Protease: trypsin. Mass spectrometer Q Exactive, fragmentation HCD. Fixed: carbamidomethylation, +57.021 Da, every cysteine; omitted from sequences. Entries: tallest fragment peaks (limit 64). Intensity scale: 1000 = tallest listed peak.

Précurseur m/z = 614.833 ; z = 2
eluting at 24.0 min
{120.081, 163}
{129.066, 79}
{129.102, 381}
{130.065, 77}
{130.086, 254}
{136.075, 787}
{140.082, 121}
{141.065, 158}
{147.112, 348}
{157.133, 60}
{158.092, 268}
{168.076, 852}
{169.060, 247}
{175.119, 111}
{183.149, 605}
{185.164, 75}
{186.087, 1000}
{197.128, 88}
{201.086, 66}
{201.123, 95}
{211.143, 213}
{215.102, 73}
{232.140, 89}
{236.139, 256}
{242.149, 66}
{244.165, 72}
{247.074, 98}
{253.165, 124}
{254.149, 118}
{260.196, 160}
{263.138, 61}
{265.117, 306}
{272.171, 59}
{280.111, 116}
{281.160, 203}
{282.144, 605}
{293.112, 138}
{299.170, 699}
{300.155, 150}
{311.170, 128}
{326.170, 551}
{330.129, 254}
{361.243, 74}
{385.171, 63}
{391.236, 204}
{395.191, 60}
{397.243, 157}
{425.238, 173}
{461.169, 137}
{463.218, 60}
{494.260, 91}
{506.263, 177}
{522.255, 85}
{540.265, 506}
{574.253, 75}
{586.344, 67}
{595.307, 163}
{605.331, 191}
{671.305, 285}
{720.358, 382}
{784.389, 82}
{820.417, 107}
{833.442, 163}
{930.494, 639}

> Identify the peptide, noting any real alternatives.
1. QGIPIDVDMIK (prob. 99%)

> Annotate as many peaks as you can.
y1-18 (129.10), y1-17 (130.09), y1 (147.11), a2 (158.09), b2-18 (168.08), b2-17 (169.06), int IP-28 (183.15), b2 (186.09), int IP (211.14), int DV (215.10), int DM (247.07), y2 (260.20), b3-18 (281.16), b3-17 (282.14), b3 (299.17), int PID (326.17), int DVD (330.13), y3 (391.24), int PIDV (425.24), int DVDM (461.17), y4 (506.26), int PIDVD (540.27), y5 (605.33), int PIDVDM (671.31), y6 (720.36), b8-18 (820.42), y7 (833.44), y8 (930.49)

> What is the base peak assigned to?
The annotation at m/z 186.087 is b2, which stands for the first 2 residues (QG), charge 1+.

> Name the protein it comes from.
Large ribosomal subunit protein bL9 (RplI, Q1Q7I4, Kuenenia stuttgartiensis), residues 105 to 115.

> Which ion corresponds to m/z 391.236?
Ion y3 is the peak at m/z 391.236: the last 3 residues (MIK), charge 1+.